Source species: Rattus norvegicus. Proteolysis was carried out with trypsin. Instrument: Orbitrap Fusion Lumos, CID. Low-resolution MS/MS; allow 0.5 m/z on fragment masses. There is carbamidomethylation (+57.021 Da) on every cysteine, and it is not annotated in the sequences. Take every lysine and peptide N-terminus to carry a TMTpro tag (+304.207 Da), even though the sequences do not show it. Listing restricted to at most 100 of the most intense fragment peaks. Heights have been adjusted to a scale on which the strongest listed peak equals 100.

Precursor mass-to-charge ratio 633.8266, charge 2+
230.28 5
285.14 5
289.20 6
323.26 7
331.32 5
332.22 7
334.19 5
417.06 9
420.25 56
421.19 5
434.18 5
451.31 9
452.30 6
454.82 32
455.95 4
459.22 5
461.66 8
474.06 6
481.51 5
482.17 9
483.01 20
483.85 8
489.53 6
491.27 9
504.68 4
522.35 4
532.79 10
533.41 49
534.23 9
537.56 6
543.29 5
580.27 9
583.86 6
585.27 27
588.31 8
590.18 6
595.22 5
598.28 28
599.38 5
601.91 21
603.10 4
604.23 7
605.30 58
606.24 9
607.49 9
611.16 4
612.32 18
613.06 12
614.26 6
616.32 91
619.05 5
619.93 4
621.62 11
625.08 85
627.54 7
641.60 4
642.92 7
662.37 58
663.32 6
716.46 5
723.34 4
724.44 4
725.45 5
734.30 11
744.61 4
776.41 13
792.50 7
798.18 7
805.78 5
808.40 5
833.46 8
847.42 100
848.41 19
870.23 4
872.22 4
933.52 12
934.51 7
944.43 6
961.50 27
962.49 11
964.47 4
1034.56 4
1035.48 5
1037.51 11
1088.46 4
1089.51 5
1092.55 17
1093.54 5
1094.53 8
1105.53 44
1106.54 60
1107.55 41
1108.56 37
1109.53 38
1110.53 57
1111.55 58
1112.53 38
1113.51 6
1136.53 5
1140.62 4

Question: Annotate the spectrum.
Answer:
m/z 289.20: y2-17
m/z 420.25: b1
m/z 421.19: b1 isotope
m/z 434.18: y3
m/z 491.27: y4
m/z 533.41: b2
m/z 534.23: b2 isotope
m/z 588.31: y5-17
m/z 605.30: y5
m/z 606.24: y5 isotope
m/z 625.08: precursor-18^2+
m/z 662.37: b3
m/z 663.32: b3 isotope
m/z 734.30: y6
m/z 776.41: b4
m/z 833.46: b5
m/z 847.42: y7
m/z 848.41: y7 isotope
m/z 933.52: a6
m/z 944.43: b6-17
m/z 961.50: b6
m/z 962.49: b6 isotope
m/z 1092.55: b7
m/z 1093.54: b7 isotope

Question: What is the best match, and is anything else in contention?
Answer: DLENGQMR
Conf.: 0.99

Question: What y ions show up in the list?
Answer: y3, y4, y5, y6 and y7.

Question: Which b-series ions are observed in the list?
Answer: b1, b2, b3, b4, b5, b6 and b7.

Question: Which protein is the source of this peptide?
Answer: Apoptosis-inducing factor 3 (Aifm3, D3ZF03), residues 77 to 84 (not unique: other genes encoding it, 1).

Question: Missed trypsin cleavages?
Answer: No missed cleavages.